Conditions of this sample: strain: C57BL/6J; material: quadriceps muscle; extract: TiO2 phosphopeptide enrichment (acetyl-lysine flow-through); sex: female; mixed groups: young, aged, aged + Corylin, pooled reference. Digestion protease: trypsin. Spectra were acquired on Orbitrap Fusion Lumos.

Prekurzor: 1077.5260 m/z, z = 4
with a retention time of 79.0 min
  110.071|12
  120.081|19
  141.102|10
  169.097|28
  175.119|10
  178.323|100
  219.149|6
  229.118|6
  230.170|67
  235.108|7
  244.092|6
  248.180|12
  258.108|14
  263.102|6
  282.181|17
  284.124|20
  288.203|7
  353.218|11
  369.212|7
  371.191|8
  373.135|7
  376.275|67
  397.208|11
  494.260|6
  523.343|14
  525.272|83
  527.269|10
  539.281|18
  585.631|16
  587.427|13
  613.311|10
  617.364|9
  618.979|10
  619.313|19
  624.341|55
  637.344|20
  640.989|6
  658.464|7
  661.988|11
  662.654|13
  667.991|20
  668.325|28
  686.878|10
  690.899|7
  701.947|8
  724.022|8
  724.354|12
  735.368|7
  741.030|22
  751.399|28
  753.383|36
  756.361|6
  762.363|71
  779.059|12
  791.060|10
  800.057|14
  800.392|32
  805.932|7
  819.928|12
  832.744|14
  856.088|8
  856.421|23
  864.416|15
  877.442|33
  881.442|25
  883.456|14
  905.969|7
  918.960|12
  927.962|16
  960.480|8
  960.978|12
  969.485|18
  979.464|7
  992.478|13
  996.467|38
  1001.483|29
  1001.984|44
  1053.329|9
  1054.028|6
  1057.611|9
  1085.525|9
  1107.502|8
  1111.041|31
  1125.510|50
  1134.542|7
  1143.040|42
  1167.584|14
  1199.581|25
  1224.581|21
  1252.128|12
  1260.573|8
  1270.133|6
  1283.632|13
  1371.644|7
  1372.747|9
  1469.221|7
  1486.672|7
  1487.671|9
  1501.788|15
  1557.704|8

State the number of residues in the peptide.
It contains 32 residues.

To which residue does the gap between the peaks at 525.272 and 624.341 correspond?
The observed gap, 99.069, agrees with the residue mass of valine (V), 99.068.

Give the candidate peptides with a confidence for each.
[TMT6plex]-K[TMT6plex]AHC[Methylthio]LSEVEHDTM[Oxidation]PADLPAIAADFVEDQEVC[Methylthio]K[TMT6plex]
Estimated probability: 99%

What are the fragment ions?
110.07 imm(H) | 120.08 imm(F) | 141.10 int PA-28 | 169.10 int PA | 229.12 int EV | 230.17 cleaved tag | 235.11 int DF-28 | 244.09 int DQ | 258.11 int QE | 263.10 int DF | 282.18 int LPA | 284.12 int PAD | 353.22 int PAIA | 371.19 int IAAD | 373.14 int EDQ | 376.28 y(1) | 397.21 int PADL | 494.26 int PADLP | 525.27 y(2) | 539.28 int PAIAAD | 587.43 b(1) | 618.98 b(12)^3 | 619.31 b(12)^3 isotope | 624.34 y(3) | 637.34 b(7)^2 | 658.46 b(2) | 667.99 b(13)^3 | 668.33 b(13)^3 isotope | 686.88 b(8)^2 | 724.02 b(15)^3 | 724.35 b(15)^3 isotope | 735.37 y(4)-18 | 751.40 b(9)^2 | 753.38 y(4) | 762.36 b(16)^3 | 800.06 b(17)^3 | 800.39 b(17)^3 isotope | 819.93 b(10)^2 | 856.09 b(19)^3 | 856.42 b(19)^3 isotope | 864.42 y(5)-17 | 877.44 b(11)^2 | 881.44 y(5) | 918.96 b(12)-18^2 | 927.96 b(12)^2 | 992.48 b(13)-18^2 | 996.47 y(6) | 1001.48 b(13)^2 | 1001.98 b(13)^2 isotope | 1057.61 b(5) | 1085.53 b(15)^2 | 1107.50 y(7)-18 | 1125.51 y(7) | 1143.04 b(16)^2 | 1199.58 b(17)^2 | 1224.58 y(8) | 1283.63 b(19)^2 | 1371.64 y(9) | 1372.75 b(8) | 1486.67 y(10) | 1487.67 y(10) isotope | 1501.79 b(9) | 1557.70 y(11)